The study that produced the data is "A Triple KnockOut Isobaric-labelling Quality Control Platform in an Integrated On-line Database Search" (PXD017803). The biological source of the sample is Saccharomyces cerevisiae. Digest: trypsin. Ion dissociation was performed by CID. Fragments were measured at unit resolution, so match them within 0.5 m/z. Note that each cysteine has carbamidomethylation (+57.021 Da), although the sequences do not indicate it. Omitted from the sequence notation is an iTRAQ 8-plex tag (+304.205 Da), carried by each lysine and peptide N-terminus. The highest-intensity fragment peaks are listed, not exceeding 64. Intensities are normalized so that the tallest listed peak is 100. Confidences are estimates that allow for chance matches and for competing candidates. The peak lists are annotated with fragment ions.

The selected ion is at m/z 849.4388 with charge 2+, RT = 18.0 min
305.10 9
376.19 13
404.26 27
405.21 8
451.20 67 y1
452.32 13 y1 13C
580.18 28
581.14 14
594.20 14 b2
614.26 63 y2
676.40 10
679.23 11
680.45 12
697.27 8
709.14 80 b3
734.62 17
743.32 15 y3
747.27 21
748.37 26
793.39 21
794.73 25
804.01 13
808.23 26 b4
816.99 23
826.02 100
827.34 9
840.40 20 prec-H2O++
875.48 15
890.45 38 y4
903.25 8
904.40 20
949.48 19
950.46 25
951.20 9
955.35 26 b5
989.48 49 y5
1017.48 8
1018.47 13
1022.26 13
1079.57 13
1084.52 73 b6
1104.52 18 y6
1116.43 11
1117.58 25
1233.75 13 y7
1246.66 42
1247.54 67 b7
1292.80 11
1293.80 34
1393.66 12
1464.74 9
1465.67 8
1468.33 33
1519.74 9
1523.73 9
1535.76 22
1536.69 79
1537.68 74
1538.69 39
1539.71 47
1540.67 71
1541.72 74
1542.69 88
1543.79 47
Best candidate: CEDVFEYK - almost certain
Modifications: only the fixed ones | Elemental formula: C62[13C]14H116N16[15N]2O23S | Calculated mass: 1696.8592 Da | Precursor mass error: +2.3 ppm | Intensity explained: 31% | Observed mass: 1696.863 Da